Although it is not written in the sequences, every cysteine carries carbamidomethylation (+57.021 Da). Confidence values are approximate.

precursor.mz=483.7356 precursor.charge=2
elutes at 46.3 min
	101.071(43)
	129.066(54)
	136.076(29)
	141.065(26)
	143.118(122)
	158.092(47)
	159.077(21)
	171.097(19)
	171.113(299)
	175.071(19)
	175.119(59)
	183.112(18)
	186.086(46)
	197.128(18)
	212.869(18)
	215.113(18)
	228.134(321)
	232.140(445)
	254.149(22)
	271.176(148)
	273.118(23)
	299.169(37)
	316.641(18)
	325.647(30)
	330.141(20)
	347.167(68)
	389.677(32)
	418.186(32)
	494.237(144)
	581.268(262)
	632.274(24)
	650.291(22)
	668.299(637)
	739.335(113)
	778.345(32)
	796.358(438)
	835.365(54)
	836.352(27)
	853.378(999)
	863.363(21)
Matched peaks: 175.12 = y1 +R, 232.14 = y2 +G, 347.17 = y3 +D, 494.24 = y4 +F, 581.27 = y5 +S, 668.30 = y6 +S, 739.34 = y7 +A, 796.36 = y8 +G, 853.38 = y9 +G, 171.11 = b2 +LG, 228.13 = b3 +G, 299.17 = b4 +A, 158.09 = y1-NH3, 215.11 = y2-NH3, 330.14 = y3-NH3, 650.29 = y6-H2O, 325.65 = y6-H2O++, 778.35 = y8-H2O, 389.68 = y8-H2O++, 835.37 = y9-H2O, 836.35 = y9-NH3, 418.19 = y9-H2O++, 143.12 = a2, 271.18 = a4, 101.07 = int GA-CO, 129.07 = int GA, 141.07 = int AS-H2O, 159.08 = int AS, 175.07 = int SS, 186.09 = int GGA, 273.12 = int GGAS
Proposed peptide: LGGASSFDGR [99%]
PTMs: none | Molecular formula: C40H63N13O15 | Theoretical neutral mass: 965.4567 Da | Intensity explained: 96% | Backbone bonds with an ion: 9 of 9 | Source protein: Carboxylesterase 1F (Ces1f, Q91WU0) | Organism: Mus musculus | Observed mass: 965.457 Da | Residues whose order the peaks leave open: none

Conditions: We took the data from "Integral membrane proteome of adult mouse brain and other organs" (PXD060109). Biological source: Mus musculus. Conditions of this sample: genotype: wild type; material: kidney; extract: integral membrane fraction (carbonate-extracted); time: adult. Digestion: trypsin.